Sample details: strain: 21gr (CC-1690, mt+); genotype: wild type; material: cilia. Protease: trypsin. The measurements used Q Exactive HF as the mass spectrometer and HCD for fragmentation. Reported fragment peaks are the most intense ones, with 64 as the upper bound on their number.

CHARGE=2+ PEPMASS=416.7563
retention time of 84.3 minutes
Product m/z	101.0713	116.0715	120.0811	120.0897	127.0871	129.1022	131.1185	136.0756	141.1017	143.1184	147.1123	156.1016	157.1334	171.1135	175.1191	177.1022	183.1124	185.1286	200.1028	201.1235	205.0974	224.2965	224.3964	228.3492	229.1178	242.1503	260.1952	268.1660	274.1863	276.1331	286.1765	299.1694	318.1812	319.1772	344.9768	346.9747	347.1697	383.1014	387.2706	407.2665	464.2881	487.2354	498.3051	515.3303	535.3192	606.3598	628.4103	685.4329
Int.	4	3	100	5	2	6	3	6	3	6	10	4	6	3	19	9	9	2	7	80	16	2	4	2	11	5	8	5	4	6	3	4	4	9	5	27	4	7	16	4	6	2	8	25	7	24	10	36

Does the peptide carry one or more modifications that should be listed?
None to report.

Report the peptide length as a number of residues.
Number of residues: 7.

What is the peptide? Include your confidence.
FGLQLVR, firm

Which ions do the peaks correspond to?
immonium F (120.0811), y6 (685.4329), y4 (515.3303), y1 (175.1191), y3 (387.2706), b2 (205.0974), y5 (628.4103), a2 (177.1022), y4-17 (498.3051), internal-GL-28 (143.1184), internal-LQ (242.1503), internal-GLQ (299.1694), b3 (318.1812), y2 (274.1863), immonium Q (101.0713), internal-GL (171.1135)
Looks chimeric with: DLAAGFLK, charge 2, m/z 417.74; its peaks: y1 (147.1123), b2 (229.1178), y2 (260.1952), y3 (407.2665), y4 (464.2881), y5 (535.3192), y6 (606.3598)